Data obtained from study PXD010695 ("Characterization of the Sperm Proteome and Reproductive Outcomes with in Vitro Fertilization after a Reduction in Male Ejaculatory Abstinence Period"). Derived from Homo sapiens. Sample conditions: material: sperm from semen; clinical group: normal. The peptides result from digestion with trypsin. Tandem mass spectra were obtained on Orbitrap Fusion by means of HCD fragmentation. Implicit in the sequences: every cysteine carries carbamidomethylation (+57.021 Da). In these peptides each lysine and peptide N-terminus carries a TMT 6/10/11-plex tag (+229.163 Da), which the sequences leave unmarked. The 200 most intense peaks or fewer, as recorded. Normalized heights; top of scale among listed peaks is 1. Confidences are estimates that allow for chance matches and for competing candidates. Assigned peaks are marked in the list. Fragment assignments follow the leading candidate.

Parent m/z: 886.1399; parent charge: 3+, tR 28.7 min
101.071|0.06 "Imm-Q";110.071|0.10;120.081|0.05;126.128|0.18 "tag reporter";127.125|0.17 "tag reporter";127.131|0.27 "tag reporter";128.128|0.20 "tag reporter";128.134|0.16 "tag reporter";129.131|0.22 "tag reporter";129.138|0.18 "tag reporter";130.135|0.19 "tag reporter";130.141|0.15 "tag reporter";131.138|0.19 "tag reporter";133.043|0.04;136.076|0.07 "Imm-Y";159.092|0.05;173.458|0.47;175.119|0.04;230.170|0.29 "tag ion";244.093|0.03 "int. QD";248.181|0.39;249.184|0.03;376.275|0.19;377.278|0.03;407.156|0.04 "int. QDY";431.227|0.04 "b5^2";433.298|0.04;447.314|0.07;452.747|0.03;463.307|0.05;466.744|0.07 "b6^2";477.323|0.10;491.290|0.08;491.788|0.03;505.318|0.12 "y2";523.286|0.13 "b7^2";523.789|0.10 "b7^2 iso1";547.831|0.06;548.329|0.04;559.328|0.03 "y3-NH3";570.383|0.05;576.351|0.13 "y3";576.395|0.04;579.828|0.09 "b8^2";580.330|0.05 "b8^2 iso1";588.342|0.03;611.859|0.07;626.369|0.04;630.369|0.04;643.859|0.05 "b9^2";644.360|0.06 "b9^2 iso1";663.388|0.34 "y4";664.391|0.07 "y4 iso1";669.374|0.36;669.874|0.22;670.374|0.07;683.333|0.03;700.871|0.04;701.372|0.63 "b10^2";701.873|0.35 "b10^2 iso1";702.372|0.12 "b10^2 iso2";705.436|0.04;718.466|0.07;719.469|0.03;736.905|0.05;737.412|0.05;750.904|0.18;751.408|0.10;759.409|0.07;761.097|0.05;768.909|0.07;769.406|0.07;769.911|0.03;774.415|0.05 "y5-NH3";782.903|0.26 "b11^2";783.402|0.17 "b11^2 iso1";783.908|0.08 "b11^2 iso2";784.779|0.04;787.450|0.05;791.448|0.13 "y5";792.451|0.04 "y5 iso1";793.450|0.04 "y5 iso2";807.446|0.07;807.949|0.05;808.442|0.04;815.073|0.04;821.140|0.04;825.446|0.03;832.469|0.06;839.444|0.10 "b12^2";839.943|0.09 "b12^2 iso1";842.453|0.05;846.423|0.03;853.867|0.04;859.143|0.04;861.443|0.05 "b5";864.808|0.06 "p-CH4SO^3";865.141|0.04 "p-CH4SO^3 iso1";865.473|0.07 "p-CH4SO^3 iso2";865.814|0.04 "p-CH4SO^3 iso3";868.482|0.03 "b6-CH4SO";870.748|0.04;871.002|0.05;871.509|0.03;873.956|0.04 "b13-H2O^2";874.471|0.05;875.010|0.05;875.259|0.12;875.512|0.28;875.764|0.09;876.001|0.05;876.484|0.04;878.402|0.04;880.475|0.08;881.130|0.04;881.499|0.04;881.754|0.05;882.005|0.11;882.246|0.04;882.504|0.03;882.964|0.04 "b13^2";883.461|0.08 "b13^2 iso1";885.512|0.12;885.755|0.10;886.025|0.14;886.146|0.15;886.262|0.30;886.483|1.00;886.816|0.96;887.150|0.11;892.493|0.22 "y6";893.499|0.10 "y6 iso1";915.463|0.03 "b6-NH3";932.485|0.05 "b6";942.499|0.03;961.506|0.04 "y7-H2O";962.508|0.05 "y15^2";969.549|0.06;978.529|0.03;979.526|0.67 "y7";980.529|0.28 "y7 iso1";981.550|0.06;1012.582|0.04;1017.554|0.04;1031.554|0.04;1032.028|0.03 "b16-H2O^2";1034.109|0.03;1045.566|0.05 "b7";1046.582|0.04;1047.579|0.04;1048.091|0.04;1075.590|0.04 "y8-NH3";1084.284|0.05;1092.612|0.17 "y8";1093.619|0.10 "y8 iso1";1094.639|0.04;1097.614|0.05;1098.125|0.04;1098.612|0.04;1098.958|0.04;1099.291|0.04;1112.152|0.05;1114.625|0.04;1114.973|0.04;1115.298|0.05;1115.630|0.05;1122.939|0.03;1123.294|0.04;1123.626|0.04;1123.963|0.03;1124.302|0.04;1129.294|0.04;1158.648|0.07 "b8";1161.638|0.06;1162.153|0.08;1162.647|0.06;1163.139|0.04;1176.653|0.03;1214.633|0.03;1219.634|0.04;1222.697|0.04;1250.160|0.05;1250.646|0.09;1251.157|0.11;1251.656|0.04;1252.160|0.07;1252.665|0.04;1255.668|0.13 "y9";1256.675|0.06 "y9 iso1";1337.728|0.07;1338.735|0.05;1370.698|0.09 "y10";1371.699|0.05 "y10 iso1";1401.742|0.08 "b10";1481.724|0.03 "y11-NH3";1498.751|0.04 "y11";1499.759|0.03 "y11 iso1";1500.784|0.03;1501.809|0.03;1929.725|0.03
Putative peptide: RM[Oxidation]EAQALLQDYISTQSAKE
Est. probability: 99%
Mass error: +1.3 ppm; Intensity explained: 45%; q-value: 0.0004; Protein: Alanyl-tRNA editing protein Aarsd1 (AARSD1, Q9BTE6); Protein positions: 394-412; Species: Homo sapiens; Observed mass: 2655.398 Da; Residues the ladder does not order: R1-A4, K18-E19